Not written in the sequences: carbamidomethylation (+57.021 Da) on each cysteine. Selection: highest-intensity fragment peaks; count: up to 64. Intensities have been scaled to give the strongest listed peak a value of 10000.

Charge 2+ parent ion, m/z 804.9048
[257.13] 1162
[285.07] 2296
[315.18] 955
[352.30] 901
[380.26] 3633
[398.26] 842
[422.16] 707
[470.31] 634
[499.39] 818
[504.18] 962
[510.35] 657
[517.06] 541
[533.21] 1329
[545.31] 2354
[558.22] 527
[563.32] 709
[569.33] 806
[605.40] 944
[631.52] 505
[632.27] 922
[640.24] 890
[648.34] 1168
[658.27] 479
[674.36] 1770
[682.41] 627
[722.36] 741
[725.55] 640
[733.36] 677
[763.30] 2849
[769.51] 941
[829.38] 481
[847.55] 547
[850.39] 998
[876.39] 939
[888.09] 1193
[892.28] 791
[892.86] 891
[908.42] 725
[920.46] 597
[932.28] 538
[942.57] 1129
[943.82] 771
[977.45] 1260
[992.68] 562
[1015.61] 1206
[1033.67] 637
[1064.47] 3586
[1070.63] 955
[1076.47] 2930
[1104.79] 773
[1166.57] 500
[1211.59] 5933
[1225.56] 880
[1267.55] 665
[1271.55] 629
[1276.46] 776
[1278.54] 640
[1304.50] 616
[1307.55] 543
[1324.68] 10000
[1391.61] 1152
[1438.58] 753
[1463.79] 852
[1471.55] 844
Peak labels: a2 257.13 | b2 285.07 | b3-H2O 380.26 | b3 398.26 | y5 533.21 | b4 545.31 | b5 632.27 | y6 648.34 | b6 733.36 | y7 763.30 | b7-NH3 829.38 | y8 876.39 | y9 977.45 | y10 1064.47 | b9 1076.47 | y11 1211.59 | b11 1278.54 | y12-NH3 1307.55 | y12 1324.68 | b12 1391.61
Possible peptides:
1. HFLFSTLDDSDIAK, almost certain, 99%
Molecular formula: C73H109N17O24 | Calculated monoisotopic mass: 1607.7831 Da | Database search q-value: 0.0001 | Neutral mass: 1607.795 Da | Residues whose order the peaks leave open: H1-F2, S10-D11, A13-K14

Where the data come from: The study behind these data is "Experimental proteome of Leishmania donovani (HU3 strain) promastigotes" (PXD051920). The sample analysed here came from Leishmania donovani. Conditions of this sample: strain: HU3; material: promastigote cells; time: mid-logarithmic growth phase; medium: RPMI with 10% fetal bovine serum and hemin. The proteins underwent trypsin digestion. For these measurements the instrument was LTQ Orbitrap Velos. MS2 resolution: low (0.5 m/z tolerance).